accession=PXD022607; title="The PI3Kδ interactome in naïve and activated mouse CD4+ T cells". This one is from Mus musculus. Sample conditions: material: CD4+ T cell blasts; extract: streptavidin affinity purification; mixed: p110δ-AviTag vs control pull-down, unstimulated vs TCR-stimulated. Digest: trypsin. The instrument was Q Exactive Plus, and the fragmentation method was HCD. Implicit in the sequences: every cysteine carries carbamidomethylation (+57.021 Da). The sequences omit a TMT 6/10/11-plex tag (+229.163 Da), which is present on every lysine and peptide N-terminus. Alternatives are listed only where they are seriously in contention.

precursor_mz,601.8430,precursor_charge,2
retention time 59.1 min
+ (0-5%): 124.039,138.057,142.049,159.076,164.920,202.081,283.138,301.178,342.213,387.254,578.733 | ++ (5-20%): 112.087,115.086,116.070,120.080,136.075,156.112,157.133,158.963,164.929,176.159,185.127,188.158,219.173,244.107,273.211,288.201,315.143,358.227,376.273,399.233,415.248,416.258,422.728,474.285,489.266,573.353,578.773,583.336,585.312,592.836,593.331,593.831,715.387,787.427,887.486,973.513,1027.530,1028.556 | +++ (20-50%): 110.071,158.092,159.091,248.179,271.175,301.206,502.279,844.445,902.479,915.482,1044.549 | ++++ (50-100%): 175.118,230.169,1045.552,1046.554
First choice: ANSVWGALR - 0.99
Calculated mass: 1201.6770 Da | Precursor error: -4.7 ppm | Matched intensity: 59% | Backbone bonds with an ion: 7 of 8 | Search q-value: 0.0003 | Protein match: Beta-hexosaminidase subunit beta (Hexb, P20060) | Protein positions: 141-149
Fragment ions: 112.087 -> imm R-NH3 | 157.133 -> internal-AL-CO | 158.092 -> y1-NH3 | 159.091 -> imm W | 175.118 -> y1 | 185.127 -> internal-AL | 202.081 -> internal-NS | 230.169 -> cleaved tag | 244.107 -> internal-WG | 271.175 -> y2-NH3 | 273.211 -> a1 | 288.201 -> y2 | 301.206 -> b1 | 315.143 -> internal-WGA | 342.213 -> y3-NH3 | 387.254 -> a2 | 399.233 -> y4-NH3 | 415.248 -> b2 | 416.258 -> y4 | 474.285 -> a3 | 502.279 -> b3 | 583.336 -> b4-H2O | 585.312 -> y5-NH3 | 592.836 -> precursor-H2O++ | 593.331 -> precursor-NH3++ | 593.831 -> precursor-NH3++ isotope | 787.427 -> b5 | 844.445 -> b6 | 887.486 -> a7 | 902.479 -> y8 | 915.482 -> b7